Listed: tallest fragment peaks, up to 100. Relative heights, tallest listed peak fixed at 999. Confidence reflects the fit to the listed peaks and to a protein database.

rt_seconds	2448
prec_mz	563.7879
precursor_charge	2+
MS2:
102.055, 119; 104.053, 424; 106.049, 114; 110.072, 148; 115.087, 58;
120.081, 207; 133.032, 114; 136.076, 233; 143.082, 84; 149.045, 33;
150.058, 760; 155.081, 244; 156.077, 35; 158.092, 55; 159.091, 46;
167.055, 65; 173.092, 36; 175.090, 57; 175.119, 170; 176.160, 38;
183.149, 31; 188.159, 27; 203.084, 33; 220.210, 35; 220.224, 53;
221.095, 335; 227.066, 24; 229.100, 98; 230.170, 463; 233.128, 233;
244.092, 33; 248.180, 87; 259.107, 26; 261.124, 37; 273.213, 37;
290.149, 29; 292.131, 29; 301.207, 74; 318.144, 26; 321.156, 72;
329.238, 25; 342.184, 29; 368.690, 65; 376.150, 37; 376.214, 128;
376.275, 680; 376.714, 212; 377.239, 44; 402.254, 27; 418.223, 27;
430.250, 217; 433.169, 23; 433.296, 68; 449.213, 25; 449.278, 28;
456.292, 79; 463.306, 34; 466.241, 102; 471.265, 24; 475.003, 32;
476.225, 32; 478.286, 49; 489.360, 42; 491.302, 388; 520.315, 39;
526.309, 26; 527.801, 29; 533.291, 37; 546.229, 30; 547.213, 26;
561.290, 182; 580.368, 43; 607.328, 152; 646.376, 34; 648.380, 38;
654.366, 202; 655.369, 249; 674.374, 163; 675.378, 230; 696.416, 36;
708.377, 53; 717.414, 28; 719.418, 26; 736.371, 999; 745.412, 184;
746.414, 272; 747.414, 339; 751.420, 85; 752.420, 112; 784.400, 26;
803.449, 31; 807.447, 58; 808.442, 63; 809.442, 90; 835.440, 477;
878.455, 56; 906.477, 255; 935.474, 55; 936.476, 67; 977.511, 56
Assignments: 102.055 immonium E, 104.053 immonium M, 120.081 immonium F, 150.058 y1, 203.084 y2-H2O, 221.095 y2, 230.170 intact tag, 292.131 y3, 377.239 b1, 478.286 b2, 607.328 b3, 708.377 a4, 736.371 b4, 807.447 a5, 835.440 b5, 906.477 b6, 977.511 b7
Candidates, best first:
- (+229.16)-FTEEVAAM (confidence 0.99)
Elemental formula: C47[13C]4H80N9[15N]O16S; Monoisotopic mass: 1125.5579 Da; Precursor mass error: +3.0 ppm; Cleavages seen: 7 of 7; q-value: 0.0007; Neutral mass: 1125.561 Da; Cleavage: one end was not made by the enzyme

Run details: Organism of origin: Oceanidesulfovibrio marinus. The sample: run type: fraction series; strain: CS1; material: cells. The digesting enzyme was trypsin. Fragmentation: HCD; instrument: Q Exactive Plus.